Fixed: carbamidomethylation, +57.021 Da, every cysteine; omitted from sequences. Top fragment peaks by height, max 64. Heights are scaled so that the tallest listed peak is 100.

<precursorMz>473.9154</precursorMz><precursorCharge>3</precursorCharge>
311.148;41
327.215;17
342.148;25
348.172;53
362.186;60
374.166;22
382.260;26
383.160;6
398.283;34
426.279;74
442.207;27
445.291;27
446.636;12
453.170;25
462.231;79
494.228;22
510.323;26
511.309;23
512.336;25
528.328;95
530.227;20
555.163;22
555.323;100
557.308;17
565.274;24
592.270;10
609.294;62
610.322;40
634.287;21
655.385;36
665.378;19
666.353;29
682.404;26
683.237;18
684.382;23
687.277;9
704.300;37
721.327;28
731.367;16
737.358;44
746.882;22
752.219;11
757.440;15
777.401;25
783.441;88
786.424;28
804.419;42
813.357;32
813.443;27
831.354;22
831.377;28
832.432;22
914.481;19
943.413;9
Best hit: RLGVEQQFTEGR - firm, 99%
Modified residues: none
Monoisotopic mass: 1418.7266 Da
Error: -1.6 ppm
Share of listed intensity explained: 25%
Bond coverage: 6 of 11
Residues whose order the peaks leave open: R1-G3, T9-R12
Assignments:
311.148;41 [n/a]
327.215;17 [b3]
342.148;25 [n/a]
348.172;53 [n/a]
362.186;60 [n/a]
374.166;22 [n/a]
382.260;26 [n/a]
383.160;6 [n/a]
398.283;34 [n/a]
426.279;74 [b4]
442.207;27 [n/a]
445.291;27 [n/a]
446.636;12 [n/a]
453.170;25 [n/a]
462.231;79 [y4]
494.228;22 [n/a]
510.323;26 [n/a]
511.309;23 [n/a]
512.336;25 [n/a]
528.328;95 [n/a]
530.227;20 [n/a]
555.163;22 [n/a]
555.323;100 [b5]
557.308;17 [n/a]
565.274;24 [n/a]
592.270;10 [y5-17]
609.294;62 [y5]
610.322;40 [n/a]
634.287;21 [n/a]
655.385;36 [n/a]
665.378;19 [b6-18]
666.353;29 [b6-17]
682.404;26 [n/a]
683.237;18 [n/a]
684.382;23 [n/a]
687.277;9 [n/a]
704.300;37 [n/a]
721.327;28 [n/a]
731.367;16 [n/a]
737.358;44 [y6]
746.882;22 [n/a]
752.219;11 [n/a]
757.440;15 [n/a]
777.401;25 [n/a]
783.441;88 [n/a]
786.424;28 [n/a]
804.419;42 [n/a]
813.357;32 [n/a]
813.443;27 [n/a]
831.354;22 [n/a]
831.377;28 [n/a]
832.432;22 [n/a]
914.481;19 [n/a]
943.413;9 [n/a]

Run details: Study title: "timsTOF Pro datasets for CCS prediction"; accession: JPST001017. Origin (species): Escherichia coli. Tryptic digest of E. coli proteins, SCX StageTip fractionation, LC-MS/MS on timsTOF Pro with trapped ion mobility. Digestion protease: trypsin. These spectra were measured on timsTOF Pro.